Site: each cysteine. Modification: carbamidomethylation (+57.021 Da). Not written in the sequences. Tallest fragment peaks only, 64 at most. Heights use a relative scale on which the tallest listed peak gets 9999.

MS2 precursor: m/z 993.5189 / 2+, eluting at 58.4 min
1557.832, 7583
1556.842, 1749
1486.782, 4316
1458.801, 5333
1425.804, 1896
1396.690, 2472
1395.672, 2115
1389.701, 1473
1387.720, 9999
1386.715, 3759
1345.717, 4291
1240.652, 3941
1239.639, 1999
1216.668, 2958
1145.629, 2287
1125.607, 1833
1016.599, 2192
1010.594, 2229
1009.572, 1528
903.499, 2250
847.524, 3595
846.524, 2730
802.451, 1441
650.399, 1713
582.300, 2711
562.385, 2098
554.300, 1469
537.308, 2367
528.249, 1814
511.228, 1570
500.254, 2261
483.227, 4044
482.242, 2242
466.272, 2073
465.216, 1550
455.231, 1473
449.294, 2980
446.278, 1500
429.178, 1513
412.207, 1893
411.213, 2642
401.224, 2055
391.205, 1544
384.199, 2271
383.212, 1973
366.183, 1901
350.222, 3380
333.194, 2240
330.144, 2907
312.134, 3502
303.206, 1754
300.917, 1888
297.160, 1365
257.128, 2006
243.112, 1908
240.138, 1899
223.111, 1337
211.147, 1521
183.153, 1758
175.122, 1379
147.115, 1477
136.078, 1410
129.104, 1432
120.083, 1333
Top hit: ENNAVIEAELTNEIIASR (high)
Modifications: none | Elemental formula: C83H140N24O32 | Calculated mass: 1985.0065 Da | Mass error: +8.4 ppm | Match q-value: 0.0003 | From protein: TM2 domain-containing protein (CNY62_07300, A0A1D2KJI8) | Residues: 82-99 | Order taken from the database: E1-A4, N12-I14, A16-S17
Peak labels: 1458.801: y13+, 1345.717: y12+, 1216.668: y11+, 330.144: a3+, 1145.629: y10+, 903.499: y8+, 333.194: y3+, 1016.599: y9+, 528.249: b5+, 511.228: b5-NH3+, 429.178: b4+, 446.278: y4+, 802.451: y7+, 175.122: y1+
Probable second peptide in the scan: AGNSVAVFDDYPVLAYGVK/2 at m/z 993.02, with 147.115: y1+, 243.112: b3+, 303.206: y3+, 466.272: y4+, 500.254: b6+, 537.308: y5+, 650.399: y6+, 846.524: y8+, 1239.639: y11+, 1386.715: y12+

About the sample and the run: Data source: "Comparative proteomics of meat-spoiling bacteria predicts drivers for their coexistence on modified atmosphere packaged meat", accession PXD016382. Sample conditions: material: bacterial cells; medium: meat simulation medium; time: exponential growth phase. The digest was prepared with trypsin. Acquisition: HCD on Q Exactive HF-X.